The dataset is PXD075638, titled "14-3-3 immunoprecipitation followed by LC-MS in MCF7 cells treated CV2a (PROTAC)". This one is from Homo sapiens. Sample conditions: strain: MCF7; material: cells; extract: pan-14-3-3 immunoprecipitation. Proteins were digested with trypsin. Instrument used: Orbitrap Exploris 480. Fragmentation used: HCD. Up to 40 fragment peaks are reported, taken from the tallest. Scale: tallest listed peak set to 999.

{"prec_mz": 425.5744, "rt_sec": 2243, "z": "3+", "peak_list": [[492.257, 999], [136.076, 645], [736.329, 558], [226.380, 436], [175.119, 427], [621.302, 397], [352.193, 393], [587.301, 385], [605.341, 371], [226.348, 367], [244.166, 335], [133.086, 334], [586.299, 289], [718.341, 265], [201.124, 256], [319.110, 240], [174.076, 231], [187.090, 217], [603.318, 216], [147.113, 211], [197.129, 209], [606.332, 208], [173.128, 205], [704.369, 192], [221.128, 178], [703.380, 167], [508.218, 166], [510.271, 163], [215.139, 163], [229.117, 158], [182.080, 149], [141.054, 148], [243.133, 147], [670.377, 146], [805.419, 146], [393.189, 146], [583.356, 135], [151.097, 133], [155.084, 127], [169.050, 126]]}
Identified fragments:
175.12,y1+
492.26,y4+
605.34,y5+
805.42,y7+
670.38,b6+
136.08,immonium Y
Best hit: VKLEAEIAT[Dehydrated]YR
Reliability: less likely
Neutral mass: 1273.701 Da